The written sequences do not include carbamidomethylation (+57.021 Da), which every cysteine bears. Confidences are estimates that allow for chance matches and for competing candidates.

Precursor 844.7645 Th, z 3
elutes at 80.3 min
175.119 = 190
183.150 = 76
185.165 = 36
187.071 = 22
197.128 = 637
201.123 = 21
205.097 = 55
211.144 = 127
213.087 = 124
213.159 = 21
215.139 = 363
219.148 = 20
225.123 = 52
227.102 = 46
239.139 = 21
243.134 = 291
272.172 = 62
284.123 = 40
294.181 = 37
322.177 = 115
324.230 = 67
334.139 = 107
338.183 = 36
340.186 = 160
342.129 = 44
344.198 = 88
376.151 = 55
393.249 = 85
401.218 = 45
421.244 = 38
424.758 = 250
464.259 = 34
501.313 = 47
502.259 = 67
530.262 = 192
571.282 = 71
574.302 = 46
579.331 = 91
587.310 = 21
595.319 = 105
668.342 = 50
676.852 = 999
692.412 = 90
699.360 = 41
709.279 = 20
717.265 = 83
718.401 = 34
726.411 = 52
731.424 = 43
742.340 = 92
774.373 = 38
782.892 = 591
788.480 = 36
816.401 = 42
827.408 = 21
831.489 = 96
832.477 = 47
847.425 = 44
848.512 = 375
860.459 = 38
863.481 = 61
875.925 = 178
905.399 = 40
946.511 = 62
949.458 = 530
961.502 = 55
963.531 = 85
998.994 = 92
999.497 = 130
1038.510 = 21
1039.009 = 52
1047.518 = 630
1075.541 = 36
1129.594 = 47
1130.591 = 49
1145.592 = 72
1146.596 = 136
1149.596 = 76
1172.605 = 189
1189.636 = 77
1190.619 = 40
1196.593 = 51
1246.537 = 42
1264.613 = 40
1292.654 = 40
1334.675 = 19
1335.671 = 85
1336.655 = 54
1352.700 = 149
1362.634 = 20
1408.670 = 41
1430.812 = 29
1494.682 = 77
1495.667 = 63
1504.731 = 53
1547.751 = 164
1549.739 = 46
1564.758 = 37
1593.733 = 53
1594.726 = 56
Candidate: ELPVPVFGEPDYPEDLRLQYR
Reliability: almost certain, 99%
Modifications: none | Share of listed intensity explained: 78% | Bonds covered: 14 of 20
Fragment assignments:
- y10^2+, 676.852
- int. PV, 197.128
- y17^2+, 1047.518
- y12^2+, 782.892
- y15^2+, 949.458
- y6, 848.512
- a2, 215.139
- b2, 243.134
- y6^2+, 424.758
- int. PVFGE, 530.262
- y1, 175.119
- y9-NH3, 1172.605
- y14^2+, 875.925
- y12-NH3, 1547.751
- b3, 340.186
- y10, 1352.700
- y16^2+ iso1, 999.497
- int. LP, 211.144
- int. PD, 213.087
- b3-H2O, 322.177
- int. FGE, 334.139
- y9^2+, 595.319
- y6-NH3, 831.489
- y16^2+, 998.994
- y4, 579.331
- int. PVF, 344.198
- y10-NH3, 1335.671
- y7, 963.531
- int. PVPV, 393.249
- y9, 1189.636
- int. LP-CO, 183.150
- y19^2+, 1145.592
- y7-NH3, 946.511
- int. FG, 205.097
- int. PDY, 376.151
- b2-H2O, 225.123
- y17-NH3^2+, 1039.009
- y10-NH3^2+, 668.342
- int. EP, 227.102
- int. PVFG, 401.218
- int. EPD, 342.129
- int. GEP, 284.123
- y12-NH3^2+, 774.373
- b4-H2O, 421.244
- int. PVP, 294.181
- y12, 1564.758
- y8-NH3, 1075.541
- y2, 338.183
- y5-NH3, 718.401
- int. GE, 187.071
- y17-H2O^2+, 1038.510
- y10-H2O, 1334.675

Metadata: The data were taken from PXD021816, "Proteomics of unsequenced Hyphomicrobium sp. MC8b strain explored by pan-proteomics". In terms of species, the sample is from Hyphomicrobium sp. MC8b. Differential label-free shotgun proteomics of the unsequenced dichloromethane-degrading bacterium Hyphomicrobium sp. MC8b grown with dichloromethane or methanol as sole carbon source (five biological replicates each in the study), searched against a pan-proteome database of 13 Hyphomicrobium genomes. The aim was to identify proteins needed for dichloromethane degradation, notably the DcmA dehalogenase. Sample details: strain: MC8b; material: cells; medium: mineral minimal medium; time: exponential phase; genome: PRJEB40967. Enzymatic digestion was performed using trypsin. Measurements were performed with Q Exactive HF as the instrument.